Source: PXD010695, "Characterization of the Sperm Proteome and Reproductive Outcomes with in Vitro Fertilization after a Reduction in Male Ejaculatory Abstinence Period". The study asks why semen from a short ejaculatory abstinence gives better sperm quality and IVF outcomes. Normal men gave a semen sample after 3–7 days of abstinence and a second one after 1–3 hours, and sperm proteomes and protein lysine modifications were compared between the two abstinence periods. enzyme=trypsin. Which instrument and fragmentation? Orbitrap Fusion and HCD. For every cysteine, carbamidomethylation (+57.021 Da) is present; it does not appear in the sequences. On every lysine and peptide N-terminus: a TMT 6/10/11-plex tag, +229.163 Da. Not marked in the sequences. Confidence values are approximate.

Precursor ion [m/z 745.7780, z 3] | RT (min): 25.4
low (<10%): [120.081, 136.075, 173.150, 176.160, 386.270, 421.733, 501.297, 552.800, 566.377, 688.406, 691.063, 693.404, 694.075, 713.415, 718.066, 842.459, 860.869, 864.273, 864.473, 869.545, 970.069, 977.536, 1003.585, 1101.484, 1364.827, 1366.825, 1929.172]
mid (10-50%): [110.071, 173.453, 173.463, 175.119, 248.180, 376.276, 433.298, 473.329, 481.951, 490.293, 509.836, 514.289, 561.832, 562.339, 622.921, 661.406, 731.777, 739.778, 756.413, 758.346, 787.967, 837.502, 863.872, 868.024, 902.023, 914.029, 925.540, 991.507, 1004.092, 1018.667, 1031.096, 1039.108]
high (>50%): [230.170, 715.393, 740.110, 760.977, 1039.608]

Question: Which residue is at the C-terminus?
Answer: Lysine, K.

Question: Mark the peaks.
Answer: y1 = 376.276; y2 = 433.298; y3 = 562.339; y4 = 661.406; y5 = 1018.667; y5²⁺ = 509.836; y6²⁺ = 566.377; y7²⁺ = 622.921; y9²⁺ = 760.977; y11²⁺ = 868.024; y12²⁺ = 925.540; b1 = 386.270; b2 = 501.297; b4 = 715.393; b6 = 991.507; b7²⁺ = 552.800; b9²⁺ = 787.967; b10²⁺ = 837.502; b11²⁺ = 902.023; prec-H2O³⁺ = 739.778; prec-NH3³⁺ = 740.110; Imm-F = 120.081; intact tag = 230.170

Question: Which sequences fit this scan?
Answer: RDVDFELIKVEGK
Confidence in the match: 90%

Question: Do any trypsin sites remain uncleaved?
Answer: Cleavage did not occur after R1 and K9; the total is 2.